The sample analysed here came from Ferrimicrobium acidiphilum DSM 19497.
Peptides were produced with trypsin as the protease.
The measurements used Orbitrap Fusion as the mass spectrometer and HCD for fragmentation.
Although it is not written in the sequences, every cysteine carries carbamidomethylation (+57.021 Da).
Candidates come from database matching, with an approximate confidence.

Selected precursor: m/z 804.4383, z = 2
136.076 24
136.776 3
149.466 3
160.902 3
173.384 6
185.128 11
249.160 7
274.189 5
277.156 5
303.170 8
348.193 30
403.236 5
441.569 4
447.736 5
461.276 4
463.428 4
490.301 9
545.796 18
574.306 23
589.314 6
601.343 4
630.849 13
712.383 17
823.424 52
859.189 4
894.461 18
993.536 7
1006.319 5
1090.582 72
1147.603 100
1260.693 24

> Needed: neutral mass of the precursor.
With 1.00728 as the proton mass, (m/z − 1.00728) × 2 = 1606.862 Da.

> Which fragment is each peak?
274.189 is y2 +VR, 403.236 is y3 +E, 589.314 is y4 +W, 823.424 is y6 +PH, 894.461 is y7 +A, 447.736 is y7^2, 993.536 is y8 +V, 1090.582 is y9 +P, 545.796 is y9^2, 1147.603 is y10 +G, 574.306 is y10^2, 1260.693 is y11 +L, 630.849 is y11^2, 712.383 is y12^2 +Y, 185.128 is b2 +IA, 348.193 is b3 +Y, 461.276 is b4 +L, 249.160 is internal-YL-CO, 277.156 is internal-YL, 136.076 is imm Y

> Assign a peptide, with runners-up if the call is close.
IAYLGPVAPHWEVR (confident, 99%)

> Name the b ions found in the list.
b2, b3 and b4.